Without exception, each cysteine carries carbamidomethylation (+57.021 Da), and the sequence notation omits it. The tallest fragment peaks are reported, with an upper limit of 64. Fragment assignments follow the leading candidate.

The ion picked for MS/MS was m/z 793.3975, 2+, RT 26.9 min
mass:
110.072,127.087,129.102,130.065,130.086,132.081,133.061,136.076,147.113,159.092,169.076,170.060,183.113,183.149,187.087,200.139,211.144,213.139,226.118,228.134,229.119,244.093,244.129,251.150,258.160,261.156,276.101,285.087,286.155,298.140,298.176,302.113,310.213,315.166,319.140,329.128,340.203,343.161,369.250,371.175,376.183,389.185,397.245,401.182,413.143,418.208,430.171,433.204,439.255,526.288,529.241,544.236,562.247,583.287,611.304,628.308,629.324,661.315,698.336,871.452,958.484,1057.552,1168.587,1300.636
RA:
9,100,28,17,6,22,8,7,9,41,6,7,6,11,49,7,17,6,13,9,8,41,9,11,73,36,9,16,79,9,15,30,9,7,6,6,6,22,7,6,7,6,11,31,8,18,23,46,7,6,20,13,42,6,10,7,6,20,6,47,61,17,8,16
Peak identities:
129.102 → y1-H2O
130.086 → y1-NH3
147.113 → y1
159.092 → immonium W
183.149 → internal PL-CO
200.139 → internal QV-CO
211.144 → internal PL
228.134 → internal QV
229.119 → internal VE
244.093 → internal DQ
244.129 → y2-NH3
258.160 → a2
261.156 → y2
286.155 → b2
298.176 → internal SPL
302.113 → internal WD
310.213 → internal PLV
315.166 → internal QVS
343.161 → internal DQV
376.183 → y3
397.245 → internal VSPL
401.182 → b3
430.171 → internal WDQ
433.204 → y4
439.255 → internal PLVE
529.241 → b4
544.236 → y5-H2O
562.247 → y5
611.304 → internal PLVEGD
628.308 → b5
661.315 → y6
871.452 → y8
958.484 → y9
1057.552 → y10
1168.587 → y11-NH3
1300.636 → y12
Possible sequences:
1) VWDQVSPLVEGDNK (0.99)
PTMs: none; Calculated mass: 1584.7784 Da; Matched intensity: 69%; Protein: Aminopeptidase P family protein (EAY07_18305, A0AAW4AVG3); Protein's organism: Vibrio anguillarum; Neutral mass: 1584.780 Da

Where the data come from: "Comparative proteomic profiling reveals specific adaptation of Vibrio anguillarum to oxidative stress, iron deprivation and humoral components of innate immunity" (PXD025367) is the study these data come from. The sample material stems from Vibrio anguillarum. The digest was prepared with trypsin. For these measurements the instrument was Q Exactive and fragmentation was done by HCD.